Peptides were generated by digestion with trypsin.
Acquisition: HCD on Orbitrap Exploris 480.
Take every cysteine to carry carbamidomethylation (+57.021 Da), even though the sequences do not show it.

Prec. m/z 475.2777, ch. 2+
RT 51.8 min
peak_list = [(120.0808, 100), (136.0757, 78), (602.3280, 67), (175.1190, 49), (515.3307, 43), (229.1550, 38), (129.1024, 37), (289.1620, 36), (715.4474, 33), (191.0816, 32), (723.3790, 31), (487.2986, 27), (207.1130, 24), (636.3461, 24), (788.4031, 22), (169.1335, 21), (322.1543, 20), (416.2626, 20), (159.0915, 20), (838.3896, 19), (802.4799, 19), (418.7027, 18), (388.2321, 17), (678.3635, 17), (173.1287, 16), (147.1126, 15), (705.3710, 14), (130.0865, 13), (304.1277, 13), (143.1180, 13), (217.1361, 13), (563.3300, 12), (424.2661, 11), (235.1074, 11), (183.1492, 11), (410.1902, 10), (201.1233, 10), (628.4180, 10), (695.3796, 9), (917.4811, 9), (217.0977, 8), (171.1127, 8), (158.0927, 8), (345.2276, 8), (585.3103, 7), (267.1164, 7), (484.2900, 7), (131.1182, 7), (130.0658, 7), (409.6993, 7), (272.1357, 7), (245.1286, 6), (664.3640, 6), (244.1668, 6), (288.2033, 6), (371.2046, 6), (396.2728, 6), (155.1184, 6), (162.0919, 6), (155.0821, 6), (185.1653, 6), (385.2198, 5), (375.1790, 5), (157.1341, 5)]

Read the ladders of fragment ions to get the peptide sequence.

The precursor appears at m/z 475.2777 with charge 2+; its neutral mass is 948.541 Da.

y series, reading in from the C-terminus, initial value water plus a proton (19.018):
y1 175.1190: +156.1012 = R
y3 345.2276: +170.1086 = perhaps A + V, or G + L/I (order unknown)
y4 416.2626: +71.0350 = A
y5 515.3307: +99.0681 = V
y6 628.4180: +113.0873 = L/I
y7 715.4474: +87.0294 = S
y8 802.4799: +87.0325 = S
What is left from the last y ion to MH+: 147.07 = F

Result: FSSLVA(170.1086 Da)R, incomplete where a mass is shown. Any L could be I.

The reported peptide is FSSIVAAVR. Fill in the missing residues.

- AV: calculated 170.106, observed 170.1086
The peptide's calculated mass is 948.539 Da.

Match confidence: very strong
Identified fragments:
m/z 175.12: y1 +R
m/z 345.23: y3 +AV
m/z 416.26: y4 +A
m/z 515.33: y5 +V
m/z 628.42: y6 +I
m/z 715.45: y7 +S
m/z 802.48: y8 +S
m/z 235.11: b2 +FS
m/z 158.09: y1-NH3
m/z 217.10: b2-H2O
m/z 304.13: b3-H2O
m/z 207.11: a2
m/z 120.08: F immonium